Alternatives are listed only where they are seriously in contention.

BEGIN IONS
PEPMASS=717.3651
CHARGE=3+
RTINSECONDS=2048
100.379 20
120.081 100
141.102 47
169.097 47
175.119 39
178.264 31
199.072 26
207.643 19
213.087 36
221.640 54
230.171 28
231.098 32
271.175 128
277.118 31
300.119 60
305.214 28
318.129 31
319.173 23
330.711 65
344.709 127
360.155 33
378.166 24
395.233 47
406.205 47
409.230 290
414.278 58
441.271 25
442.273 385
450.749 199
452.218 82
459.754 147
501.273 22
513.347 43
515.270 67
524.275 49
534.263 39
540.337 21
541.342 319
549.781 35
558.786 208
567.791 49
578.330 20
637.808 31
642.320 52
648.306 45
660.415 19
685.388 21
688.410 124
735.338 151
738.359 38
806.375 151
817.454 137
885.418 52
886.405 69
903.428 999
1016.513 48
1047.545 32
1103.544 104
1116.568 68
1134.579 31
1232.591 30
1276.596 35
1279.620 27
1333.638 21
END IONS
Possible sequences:
#1 (tmtpro)-HVFETESLPASNQSSGR: 0.99
Theoretical neutral mass: 2149.0724 Da
Bonds covered: 15 of 16
Species: Mus musculus
Observed mass: 2149.073 Da
Stretches of unproven order: S15-G16
Peak annotations:
* 175.119 = y1 +R
* 319.173 = y3 +SG
* 406.205 = y4 +S
* 534.263 = y5 +Q
* 648.306 = y6 +N
* 735.338 = y7 +S
* 806.375 = y8 +A
* 903.428 = y9 +P
* 452.218 = y9(2+)
* 1016.513 = y10 +L
* 1103.544 = y11 +S
* 1232.591 = y12 +E
* 1333.638 = y13 +T
* 442.273 = b1 +(tmtpro)-H
* 221.640 = b1(2+)
* 541.342 = b2 +V
* 271.175 = b2(2+)
* 688.410 = b3 +F
* 344.709 = b3(2+)
* 817.454 = b4 +E
* 409.230 = b4(2+)
* 459.754 = b5(2+) +T
* 1047.545 = b6 +E
* 524.275 = b6(2+)
* 1134.579 = b7 +S
* 567.791 = b7(2+)
* 885.418 = y9-H2O
* 886.405 = y9-NH3
* 450.749 = b5-H2O(2+)
* 515.270 = b6-H2O(2+)
* 1116.568 = b7-H2O
* 558.786 = b7-H2O(2+)
* 414.278 = a1
* 513.347 = a2
* 660.415 = a3
* 141.102 = PA-CO internal
* 169.097 = PA internal
* 213.087 = ET-H2O internal
* 231.098 = ET internal
* 277.118 = FE internal
* 300.119 = TES-H2O internal
* 318.129 = TES internal
* 360.155 = FET-H2O internal
* 378.166 = FET internal
* 120.081 = F immonium
* 305.214 = cleaved tag

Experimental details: Organism(s): Mus musculus. Sample conditions: material: heart. Digest: trypsin. Run on Orbitrap Fusion Lumos, fragmented with HCD.